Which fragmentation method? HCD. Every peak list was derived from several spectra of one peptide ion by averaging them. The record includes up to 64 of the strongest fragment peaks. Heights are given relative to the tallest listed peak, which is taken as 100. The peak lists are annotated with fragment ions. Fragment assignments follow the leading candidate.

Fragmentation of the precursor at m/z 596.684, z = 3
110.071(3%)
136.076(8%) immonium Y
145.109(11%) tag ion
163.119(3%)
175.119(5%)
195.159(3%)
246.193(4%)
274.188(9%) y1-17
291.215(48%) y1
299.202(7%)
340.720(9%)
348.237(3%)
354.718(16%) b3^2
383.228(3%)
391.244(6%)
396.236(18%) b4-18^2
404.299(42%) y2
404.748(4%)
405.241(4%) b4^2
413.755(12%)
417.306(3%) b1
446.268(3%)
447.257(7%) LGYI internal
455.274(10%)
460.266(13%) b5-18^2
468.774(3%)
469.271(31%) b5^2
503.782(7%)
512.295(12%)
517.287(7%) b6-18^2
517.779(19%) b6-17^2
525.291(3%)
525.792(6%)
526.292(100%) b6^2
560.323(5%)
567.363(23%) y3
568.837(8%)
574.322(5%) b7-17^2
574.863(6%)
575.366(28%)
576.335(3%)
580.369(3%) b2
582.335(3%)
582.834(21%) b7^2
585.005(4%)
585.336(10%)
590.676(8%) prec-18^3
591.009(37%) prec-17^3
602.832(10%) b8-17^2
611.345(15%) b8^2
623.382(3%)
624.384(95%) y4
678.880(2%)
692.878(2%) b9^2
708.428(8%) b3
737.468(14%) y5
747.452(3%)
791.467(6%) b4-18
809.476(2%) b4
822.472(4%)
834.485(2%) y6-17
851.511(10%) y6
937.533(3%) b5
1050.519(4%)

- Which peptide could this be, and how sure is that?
  (+144.10)-K(+144.10)YQTQNLGYIK(+144.10)
Estimated confidence: firm

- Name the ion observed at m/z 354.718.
  For m/z 354.718, the assignment is b3^2: the first 3 residues (KYQ), charge 2+.

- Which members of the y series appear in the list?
  y1, y2, y3, y4, y5 and y6.

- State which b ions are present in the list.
  b1, b2, b3, b4, b5, b6, b7, b8 and b9.